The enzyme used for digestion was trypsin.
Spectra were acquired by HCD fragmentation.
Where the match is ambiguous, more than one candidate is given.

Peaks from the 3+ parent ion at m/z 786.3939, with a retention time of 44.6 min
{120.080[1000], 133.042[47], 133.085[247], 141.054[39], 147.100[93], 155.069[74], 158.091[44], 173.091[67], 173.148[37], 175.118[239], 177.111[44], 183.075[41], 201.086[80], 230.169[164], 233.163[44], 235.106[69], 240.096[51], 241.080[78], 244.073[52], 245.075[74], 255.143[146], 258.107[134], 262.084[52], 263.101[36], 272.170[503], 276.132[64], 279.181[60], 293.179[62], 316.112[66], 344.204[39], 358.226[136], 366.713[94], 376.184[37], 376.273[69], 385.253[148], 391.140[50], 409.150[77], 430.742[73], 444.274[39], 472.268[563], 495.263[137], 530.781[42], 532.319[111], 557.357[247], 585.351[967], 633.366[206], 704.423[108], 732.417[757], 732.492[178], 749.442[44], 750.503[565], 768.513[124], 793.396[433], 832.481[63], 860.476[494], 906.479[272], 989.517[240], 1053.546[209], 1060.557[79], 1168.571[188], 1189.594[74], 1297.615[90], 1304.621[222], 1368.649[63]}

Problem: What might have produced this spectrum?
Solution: {"[TMT6plex]-QNLFQEAEDFLC[Carbamidomethyl]TFLPR": 0.99}

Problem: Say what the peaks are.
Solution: immonium F 120.08, immonium C(cam) 133.04, y1-NH3 158.09, int(EA-CO) 173.09, y1 175.12, int(EA-H2O) 183.08, int(EA) 201.09, whole tag 230.17, int(DF-CO) 235.11, int(QE-H2O) 240.10, int(C[Carbamidomethyl]T-H2O) 244.07, int(ED) 245.08, y2-NH3 255.14, int(QE) 258.11, int(C[Carbamidomethyl]T) 262.08, int(DF) 263.10, y2 272.17, int(FQ) 276.13, int(AED) 316.11, b1 358.23, int(DFL) 376.18, y3 385.25, int(C[Carbamidomethyl]TF-H2O) 391.14, int(C[Carbamidomethyl]TF) 409.15, a2 444.27, b2 472.27, y4 532.32, a3 557.36, b3 585.35, y5 633.37, a4 704.42, b4 732.42, y6 793.40, a5 832.48, b5 860.48, y7 906.48, b6 989.52, y8 1053.55, b7 1060.56, y9 1168.57, b8 1189.59, y10 1297.62, b9 1304.62, y11 1368.65

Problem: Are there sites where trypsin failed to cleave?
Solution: It has none.

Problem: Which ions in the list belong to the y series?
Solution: y1, y2, y3, y4, y5, y6, y7, y8, y9, y10 and y11.

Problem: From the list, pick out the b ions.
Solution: b1, b2, b3, b4, b5, b6, b7, b8 and b9.

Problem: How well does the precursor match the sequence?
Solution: Calculation gives m/z 786.3981, hence an error of -5.3 ppm.